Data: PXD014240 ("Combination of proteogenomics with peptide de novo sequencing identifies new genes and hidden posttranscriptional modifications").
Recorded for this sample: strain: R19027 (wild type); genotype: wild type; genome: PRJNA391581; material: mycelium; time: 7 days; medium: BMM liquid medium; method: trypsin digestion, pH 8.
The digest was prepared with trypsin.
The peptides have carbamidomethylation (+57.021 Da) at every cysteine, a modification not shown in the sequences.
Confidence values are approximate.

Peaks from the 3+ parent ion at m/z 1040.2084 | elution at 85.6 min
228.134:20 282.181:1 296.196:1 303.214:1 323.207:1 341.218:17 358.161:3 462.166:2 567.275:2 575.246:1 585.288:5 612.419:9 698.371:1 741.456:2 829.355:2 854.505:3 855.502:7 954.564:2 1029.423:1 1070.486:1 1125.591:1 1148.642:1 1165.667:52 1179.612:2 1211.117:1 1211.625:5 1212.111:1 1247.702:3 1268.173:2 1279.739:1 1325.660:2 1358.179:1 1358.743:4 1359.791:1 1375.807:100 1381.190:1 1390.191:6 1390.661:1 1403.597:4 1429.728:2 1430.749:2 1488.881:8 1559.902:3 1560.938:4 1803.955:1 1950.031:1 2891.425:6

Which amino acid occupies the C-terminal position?
K = lysine.

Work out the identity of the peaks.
{"303.214": "y(2)", "612.419": "y(5)", "741.456": "y(6)", "855.502": "y(7)", "954.564": "y(8)", "1165.667": "y(10)", "1375.807": "y(12)", "1488.881": "y(13)", "1559.902": "y(14)", "1950.031": "y(17)", "1211.117": "y(22)++", "2891.425": "y(26)", "228.134": "b(2)", "341.218": "b(3)", "585.288": "b(5)", "698.371": "b(6)", "1070.486": "b(10)", "1148.642": "y(10)-NH3", "1381.190": "y(25)-NH3++", "323.207": "b(3)-H2O", "567.275": "b(5)-H2O", "282.181": "AIP internal", "358.161": "IED internal", "462.166": "M[+15.9949]NEA internal"}

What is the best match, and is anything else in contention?
NLIEDLGDEAVM[+15.9949]NEAIPLPNVNEPVLRK (confidence 0.99)

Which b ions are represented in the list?
b2, b3, b5, b6 and b10.